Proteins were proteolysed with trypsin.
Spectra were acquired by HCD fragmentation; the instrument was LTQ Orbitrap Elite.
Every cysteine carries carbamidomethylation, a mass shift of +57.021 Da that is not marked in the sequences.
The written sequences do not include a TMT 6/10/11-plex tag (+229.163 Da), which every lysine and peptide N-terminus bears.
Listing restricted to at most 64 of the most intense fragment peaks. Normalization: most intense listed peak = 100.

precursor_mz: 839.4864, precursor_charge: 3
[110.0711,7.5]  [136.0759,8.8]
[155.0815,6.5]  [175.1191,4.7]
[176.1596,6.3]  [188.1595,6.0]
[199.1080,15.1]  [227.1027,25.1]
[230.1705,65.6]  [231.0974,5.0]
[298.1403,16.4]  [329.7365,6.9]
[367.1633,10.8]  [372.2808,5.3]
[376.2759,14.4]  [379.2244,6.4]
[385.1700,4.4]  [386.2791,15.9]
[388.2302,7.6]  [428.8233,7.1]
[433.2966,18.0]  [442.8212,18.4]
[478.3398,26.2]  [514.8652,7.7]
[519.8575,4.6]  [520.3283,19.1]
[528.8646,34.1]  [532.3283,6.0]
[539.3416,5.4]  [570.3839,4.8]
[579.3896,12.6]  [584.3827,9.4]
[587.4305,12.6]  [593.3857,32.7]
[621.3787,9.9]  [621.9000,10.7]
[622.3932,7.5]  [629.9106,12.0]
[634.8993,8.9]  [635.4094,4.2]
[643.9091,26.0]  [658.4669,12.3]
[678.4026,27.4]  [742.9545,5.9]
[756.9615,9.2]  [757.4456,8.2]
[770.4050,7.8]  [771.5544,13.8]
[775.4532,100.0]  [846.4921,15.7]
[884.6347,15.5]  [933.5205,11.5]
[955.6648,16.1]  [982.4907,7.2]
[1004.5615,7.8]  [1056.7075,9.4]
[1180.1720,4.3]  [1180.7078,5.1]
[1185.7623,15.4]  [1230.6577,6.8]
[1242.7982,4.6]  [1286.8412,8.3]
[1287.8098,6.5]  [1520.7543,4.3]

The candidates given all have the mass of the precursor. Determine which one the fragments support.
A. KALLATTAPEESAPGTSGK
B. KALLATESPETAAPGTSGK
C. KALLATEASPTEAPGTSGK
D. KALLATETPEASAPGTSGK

Option: D; peptide: KALLATETPEASAPGTSGK. Count the b and y ions that match: 21 for A, 21 for B, 21 for C and 25 for D.

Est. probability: 90%
What each peak is:
mz,ion
775.4532,y6
230.1705,cleaved tag
528.8646,b6^2
593.3857,b7^2
678.4026,y5
478.3398,b5^2
643.9091,b8^2
227.1027,PE internal
520.3283,y3
442.8212,b4^2
433.2966,y2
298.1403,PEA internal
955.6648,b5
386.2791,b3^2
846.4921,y7
884.6347,b4
1185.7623,b7
199.1080,TP internal
376.2759,y1
771.5544,b3
587.4305,b1
658.4669,b2
933.5205,y8
621.3787,y4
584.3827,b7-H2O^2
756.9615,b10^2
634.8993,b8-H2O^2
757.4456,y6-H2O
1004.5615,y9
388.2302,y6^2
329.7365,b2^2
1230.6577,y11
155.0815,PG internal
379.2244,y6-H2O^2
231.0974,TE internal
519.8575,b6-H2O^2
385.1700,PEAS internal